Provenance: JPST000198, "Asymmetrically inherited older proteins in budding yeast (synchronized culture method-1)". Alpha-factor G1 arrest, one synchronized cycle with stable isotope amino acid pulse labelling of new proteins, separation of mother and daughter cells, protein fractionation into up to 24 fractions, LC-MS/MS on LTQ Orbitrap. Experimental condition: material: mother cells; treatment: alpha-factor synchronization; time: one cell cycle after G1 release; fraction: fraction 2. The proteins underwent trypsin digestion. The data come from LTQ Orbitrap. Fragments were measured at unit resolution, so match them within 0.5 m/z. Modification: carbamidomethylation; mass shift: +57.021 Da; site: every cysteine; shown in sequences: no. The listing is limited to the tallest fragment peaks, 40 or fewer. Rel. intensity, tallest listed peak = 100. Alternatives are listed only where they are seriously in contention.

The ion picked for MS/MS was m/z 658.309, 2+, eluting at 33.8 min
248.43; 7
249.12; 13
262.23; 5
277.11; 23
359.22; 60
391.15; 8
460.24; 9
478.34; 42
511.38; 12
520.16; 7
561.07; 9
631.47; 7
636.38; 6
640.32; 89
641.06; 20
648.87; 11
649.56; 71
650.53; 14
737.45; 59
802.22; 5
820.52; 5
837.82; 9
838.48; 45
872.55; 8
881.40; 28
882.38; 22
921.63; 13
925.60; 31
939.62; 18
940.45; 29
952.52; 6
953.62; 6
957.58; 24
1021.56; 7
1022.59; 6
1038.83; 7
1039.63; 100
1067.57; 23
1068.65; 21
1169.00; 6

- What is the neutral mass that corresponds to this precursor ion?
  1314.603 Da, found by subtracting 1.00728 from the m/z and multiplying the difference by 2.

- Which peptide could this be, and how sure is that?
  {"FENSTSGDLPDK(+6)": "99%"}

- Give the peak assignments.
  249.12: a2, 277.11: b2, 391.15: b3, 460.24: b4-18, 478.34: y4 or b4, 511.38: y10-18^2+, 649.56: precursor-18^2+, 737.45: y7, 838.48: y8, 925.60: y9, 1021.56: y10-18, 1039.63: y10